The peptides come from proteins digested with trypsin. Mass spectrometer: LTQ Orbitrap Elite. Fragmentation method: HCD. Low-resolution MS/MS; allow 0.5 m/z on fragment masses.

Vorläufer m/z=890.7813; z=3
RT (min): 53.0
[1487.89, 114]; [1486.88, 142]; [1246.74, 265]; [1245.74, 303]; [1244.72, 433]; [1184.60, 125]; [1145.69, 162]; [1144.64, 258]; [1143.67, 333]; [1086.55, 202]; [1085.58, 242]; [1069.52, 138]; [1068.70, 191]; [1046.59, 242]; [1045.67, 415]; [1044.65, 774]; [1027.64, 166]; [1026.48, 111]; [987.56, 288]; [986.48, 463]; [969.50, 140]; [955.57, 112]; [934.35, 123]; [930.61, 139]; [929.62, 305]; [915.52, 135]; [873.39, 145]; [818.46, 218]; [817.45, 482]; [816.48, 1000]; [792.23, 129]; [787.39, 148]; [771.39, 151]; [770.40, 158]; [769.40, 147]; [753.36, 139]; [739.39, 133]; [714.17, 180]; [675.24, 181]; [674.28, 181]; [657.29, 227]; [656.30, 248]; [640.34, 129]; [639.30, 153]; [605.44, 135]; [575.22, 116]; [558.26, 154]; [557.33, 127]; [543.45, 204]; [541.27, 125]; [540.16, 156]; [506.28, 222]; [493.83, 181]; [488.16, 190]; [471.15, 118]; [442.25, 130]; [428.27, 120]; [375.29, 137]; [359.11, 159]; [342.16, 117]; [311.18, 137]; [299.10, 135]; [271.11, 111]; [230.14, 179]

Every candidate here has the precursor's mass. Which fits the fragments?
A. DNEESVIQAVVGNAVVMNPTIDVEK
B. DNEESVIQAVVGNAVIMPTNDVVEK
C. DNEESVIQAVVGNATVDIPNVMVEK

Which one? C, DNEESVIQAVVGNATVDIPNVMVEK.

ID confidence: 0.99
Fragment ions: 230.14 (b2), 342.16 (b3-NH3), 359.11 (b3), 375.29 (y3), 471.15 (b4-NH3), 488.16 (b4), 506.28 (y4), 557.33 (b5-H2O), 558.26 (b5-NH3), 575.22 (b5), 605.44 (y5), 656.30 (b6-H2O), 674.28 (b6), 714.17 (b14(2+)), 769.40 (b7-H2O), 770.40 (b7-NH3), 787.39 (b7), 816.48 (y7), 817.45 (y7+i), 915.52 (b8), 929.62 (y8), 930.61 (y8+i), 969.50 (b9-NH3), 986.48 (b9), 987.56 (b9+i), 1044.65 (y9), 1045.67 (y9+i), 1085.58 (b10), 1086.55 (b10+i), 1143.67 (y10), 1144.64 (y10+i), 1184.60 (b11), 1244.72 (y11), 1245.74 (y11+i), 1486.88 (y14), 1487.89 (y14+i)